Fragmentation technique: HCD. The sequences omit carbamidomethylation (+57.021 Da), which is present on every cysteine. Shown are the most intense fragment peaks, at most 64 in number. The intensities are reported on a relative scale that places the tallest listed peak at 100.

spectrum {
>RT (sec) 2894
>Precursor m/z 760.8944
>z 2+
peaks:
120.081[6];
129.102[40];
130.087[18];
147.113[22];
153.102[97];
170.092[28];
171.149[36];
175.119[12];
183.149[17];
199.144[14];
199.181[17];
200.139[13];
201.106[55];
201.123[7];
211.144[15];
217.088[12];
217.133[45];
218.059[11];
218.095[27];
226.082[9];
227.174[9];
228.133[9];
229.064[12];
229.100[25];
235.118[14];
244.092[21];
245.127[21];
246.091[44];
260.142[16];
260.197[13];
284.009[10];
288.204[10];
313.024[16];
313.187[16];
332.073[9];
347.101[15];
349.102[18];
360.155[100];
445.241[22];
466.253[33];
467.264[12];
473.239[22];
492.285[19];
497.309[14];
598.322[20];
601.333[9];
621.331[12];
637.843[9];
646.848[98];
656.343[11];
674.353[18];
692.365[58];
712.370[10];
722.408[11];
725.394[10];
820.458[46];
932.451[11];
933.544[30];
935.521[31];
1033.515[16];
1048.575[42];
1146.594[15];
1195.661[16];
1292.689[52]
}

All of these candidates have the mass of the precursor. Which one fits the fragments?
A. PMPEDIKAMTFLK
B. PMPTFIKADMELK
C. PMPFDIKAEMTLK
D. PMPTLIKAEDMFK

C, PMPFDIKAEMTLK.

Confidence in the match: firm
Fragment annotation:
147.113: y1
260.197: y2
492.285: y4
621.331: y5
692.365: y6
820.458: y7
933.544: y8
1048.575: y9
598.322: y10^2
1292.689: y11
646.848: y11^2
712.370: y12^2
229.100: b2
129.102: y1-H2O
130.087: y1-NH3
674.353: y6-H2O
637.843: y11-H2O^2
201.106: a2
360.155: int PFD
473.239: int PFDI
601.333: int PFDIK
120.081: Imm-F